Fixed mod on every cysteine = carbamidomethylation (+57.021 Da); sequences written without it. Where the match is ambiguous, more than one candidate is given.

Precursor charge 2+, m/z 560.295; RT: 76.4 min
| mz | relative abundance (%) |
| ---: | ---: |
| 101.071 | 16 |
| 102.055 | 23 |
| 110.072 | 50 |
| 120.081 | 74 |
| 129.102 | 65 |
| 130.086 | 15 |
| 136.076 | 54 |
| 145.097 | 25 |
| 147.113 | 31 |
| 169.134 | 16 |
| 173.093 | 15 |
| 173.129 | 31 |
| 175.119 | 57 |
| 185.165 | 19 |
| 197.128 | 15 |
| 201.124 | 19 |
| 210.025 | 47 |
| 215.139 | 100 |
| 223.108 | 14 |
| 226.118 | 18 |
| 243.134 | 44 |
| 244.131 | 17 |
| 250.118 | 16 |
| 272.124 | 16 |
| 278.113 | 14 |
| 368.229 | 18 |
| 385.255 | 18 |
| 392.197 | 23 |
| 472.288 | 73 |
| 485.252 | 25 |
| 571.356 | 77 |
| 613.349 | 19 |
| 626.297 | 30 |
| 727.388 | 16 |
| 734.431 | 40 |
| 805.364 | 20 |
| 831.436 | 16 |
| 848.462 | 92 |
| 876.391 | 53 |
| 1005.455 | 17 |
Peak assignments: 175.12 = y(1) +R, 385.26 = y(3) +PI, 472.29 = y(4) +S, 571.36 = y(5) +V, 848.46 = y(7) +NY, 272.12 = b(3) +DGV, 368.23 = y(3)-17, 831.44 = y(7)-17, 244.13 = a(3), 136.08 = immonium Y
Ranking:
1. DGVNYVSPIR (99%)
Mods: none | Chemical formula: C49H78N14O16 | Calculated monoisotopic mass: 1118.5720 Da | Bond coverage: 5 of 9 | Residues the ladder does not order: D1-V3, N4-Y5, P8-I9

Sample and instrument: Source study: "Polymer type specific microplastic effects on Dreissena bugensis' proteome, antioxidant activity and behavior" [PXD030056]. Origin (species): Dreissena rostriformis bugensis. Experimental condition: material: digestive gland. The proteins had been digested by trypsin. Spectra from Q Exactive HF-X.